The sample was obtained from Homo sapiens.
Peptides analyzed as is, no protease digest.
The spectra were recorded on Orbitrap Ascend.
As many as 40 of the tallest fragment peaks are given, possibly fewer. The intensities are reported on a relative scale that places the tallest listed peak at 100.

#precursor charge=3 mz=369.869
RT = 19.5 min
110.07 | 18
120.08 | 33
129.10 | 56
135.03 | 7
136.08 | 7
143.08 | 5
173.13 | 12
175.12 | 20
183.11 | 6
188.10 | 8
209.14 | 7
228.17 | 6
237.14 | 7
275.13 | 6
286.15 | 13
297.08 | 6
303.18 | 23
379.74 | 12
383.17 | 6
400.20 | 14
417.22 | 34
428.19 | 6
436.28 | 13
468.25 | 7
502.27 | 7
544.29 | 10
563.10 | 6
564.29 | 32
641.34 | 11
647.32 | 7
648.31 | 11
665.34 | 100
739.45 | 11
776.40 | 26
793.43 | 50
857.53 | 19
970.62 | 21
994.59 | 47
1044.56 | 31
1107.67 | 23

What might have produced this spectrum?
{"NTVKTFNQR": "confident"}

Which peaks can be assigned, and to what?
175.12 y1+
303.18 y2+
417.22 y3+
564.29 y4+
665.34 y5+
793.43 y6+
286.15 y2-NH3+
400.20 y3-NH3+
647.32 y5-H2O+
648.31 y5-NH3+
776.40 y6-NH3+
188.10 a2+
228.17 internal VK
120.08 immonium F

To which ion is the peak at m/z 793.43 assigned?
Identity of m/z 793.43: y6+ - the last 6 residues (KTFNQR), charge 1+.

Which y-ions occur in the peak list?
y1, y2, y3, y4, y5 and y6.